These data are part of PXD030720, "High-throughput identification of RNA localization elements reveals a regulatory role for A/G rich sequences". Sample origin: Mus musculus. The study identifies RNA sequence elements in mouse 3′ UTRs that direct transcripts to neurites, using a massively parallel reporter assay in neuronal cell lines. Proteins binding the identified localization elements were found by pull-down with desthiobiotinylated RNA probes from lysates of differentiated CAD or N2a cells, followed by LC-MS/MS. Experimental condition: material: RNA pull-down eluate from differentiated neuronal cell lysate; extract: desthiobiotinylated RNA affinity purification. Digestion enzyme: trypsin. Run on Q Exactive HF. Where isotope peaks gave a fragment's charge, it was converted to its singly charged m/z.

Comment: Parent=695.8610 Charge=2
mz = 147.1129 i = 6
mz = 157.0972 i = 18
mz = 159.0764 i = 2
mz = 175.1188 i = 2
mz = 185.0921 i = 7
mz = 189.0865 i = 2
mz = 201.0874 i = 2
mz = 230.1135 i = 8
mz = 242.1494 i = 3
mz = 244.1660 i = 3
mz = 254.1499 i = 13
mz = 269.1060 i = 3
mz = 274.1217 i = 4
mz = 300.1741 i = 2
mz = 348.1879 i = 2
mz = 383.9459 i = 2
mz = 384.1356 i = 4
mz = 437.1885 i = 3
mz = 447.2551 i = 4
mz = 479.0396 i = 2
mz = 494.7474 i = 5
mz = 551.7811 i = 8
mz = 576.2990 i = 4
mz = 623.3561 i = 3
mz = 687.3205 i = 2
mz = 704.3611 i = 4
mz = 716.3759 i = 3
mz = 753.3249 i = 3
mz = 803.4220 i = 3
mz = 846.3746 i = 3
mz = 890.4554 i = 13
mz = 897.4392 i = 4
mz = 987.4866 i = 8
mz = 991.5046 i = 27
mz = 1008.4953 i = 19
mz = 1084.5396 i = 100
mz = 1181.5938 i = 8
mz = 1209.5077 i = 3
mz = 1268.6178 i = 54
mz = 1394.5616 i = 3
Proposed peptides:
  GTIQTSVQEVNSK: 99%
Modifications: none; Molecular formula: C57H99N17O23; Theoretical neutral mass: 1389.7100 Da; Precursor mass error: -1.8 ppm; Share of listed intensity explained: 22%; Cleavages seen: 9 of 12; Source protein: Basigin (Bsg, P18572); Position in protein: 140-152; Species: Mus musculus; Observed mass: 1389.707 Da; Specificity: one end was not made by the enzyme; Residues the ladder does not order: G1-T2, I3-Q4, N11-S12
Fragment matches:
| m/z | ion |
|---|---|
| 147.11 | y1 |
| 159.08 | b2 |
| 244.17 | a3 |
| 254.15 | b3-H2O |
| 348.19 | y3 |
| 447.26 | y4 |
| 576.30 | y5 |
| 704.36 | y6 |
| 803.42 | y7 |
| 890.46 | y8 |
| 991.50 | y9 |